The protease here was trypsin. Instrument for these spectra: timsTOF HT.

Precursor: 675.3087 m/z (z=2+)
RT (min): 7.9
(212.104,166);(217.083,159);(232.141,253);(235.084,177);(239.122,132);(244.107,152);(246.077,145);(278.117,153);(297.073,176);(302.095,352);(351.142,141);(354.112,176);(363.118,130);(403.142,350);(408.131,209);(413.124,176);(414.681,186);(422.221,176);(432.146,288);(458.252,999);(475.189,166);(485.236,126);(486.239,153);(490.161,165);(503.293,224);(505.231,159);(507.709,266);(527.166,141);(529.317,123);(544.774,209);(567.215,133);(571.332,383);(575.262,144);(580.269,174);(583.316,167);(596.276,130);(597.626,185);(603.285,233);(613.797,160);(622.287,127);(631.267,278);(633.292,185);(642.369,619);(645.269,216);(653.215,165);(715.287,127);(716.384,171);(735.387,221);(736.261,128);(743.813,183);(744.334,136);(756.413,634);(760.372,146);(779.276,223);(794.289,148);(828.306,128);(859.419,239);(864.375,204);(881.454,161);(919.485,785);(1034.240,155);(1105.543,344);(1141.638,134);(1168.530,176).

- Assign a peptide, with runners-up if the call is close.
  DEGEYNALPWR
Reliability: very high, 99%
Next best: nothing close

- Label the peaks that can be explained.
  217.083 a2, 302.095 b3, 413.124 b4-H2O, 458.252 y3, 571.332 y4, 642.369 y5, 756.413 y6, 779.276 b7, 919.485 y7, 1105.543 y9

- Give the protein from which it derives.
  Alpha-L-arabinofuranosidase (CHGG_03608, Q2H846), residues 340 to 350.

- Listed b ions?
  b3 and b7.

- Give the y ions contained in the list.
  y3, y4, y5, y6, y7 and y9.